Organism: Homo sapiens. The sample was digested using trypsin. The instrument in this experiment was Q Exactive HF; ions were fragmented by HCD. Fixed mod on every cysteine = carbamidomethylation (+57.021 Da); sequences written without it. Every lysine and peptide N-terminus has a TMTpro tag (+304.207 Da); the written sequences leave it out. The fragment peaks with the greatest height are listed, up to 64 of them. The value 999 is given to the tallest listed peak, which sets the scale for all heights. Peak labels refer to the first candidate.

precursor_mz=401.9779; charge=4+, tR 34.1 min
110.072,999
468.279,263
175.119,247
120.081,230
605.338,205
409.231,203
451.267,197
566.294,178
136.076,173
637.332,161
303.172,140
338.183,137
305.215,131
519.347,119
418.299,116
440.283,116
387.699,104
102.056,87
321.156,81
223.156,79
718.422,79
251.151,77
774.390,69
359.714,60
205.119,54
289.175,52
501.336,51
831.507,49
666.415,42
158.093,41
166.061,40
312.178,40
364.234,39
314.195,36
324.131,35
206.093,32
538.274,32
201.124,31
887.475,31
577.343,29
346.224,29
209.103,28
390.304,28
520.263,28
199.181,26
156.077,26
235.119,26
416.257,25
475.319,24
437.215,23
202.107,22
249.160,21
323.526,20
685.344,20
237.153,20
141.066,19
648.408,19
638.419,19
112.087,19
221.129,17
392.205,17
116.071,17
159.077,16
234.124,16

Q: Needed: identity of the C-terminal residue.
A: R = arginine.

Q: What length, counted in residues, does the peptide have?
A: Residue count: 10.

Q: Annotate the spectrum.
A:
175.119 → y1
338.183 → y2
451.267 → y3
566.294 → y4
637.332 → y5
774.390 → y6
387.699 → y6++
887.475 → y7
468.279 → b1
605.338 → b2
303.172 → b2++
718.422 → b3
359.714 → b3++
831.507 → b4
416.257 → b4++
323.526 → b5+++
158.093 → y1-NH3
321.156 → y2-NH3
440.283 → a1
577.343 → a2
209.103 → HA internal
223.156 → HI-CO internal
251.151 → HI internal
324.131 → HAD internal
364.234 → HII internal
437.215 → IHAD internal
110.072 → imm(H)
112.087 → imm(R-NH3)
136.076 → imm(Y)
305.215 → intact tag

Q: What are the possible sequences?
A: YHIIHADIYR (high)

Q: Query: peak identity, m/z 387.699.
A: Ion: y6++. m/z: 387.699. Corresponds to the last 6 residues (HADIYR), charge 2+.

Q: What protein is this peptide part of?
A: Methionine--tRNA ligase, cytoplasmic (MARS1, P56192), residues 336 to 345.

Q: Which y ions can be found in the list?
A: y1, y2, y3, y4, y5, y6 and y7.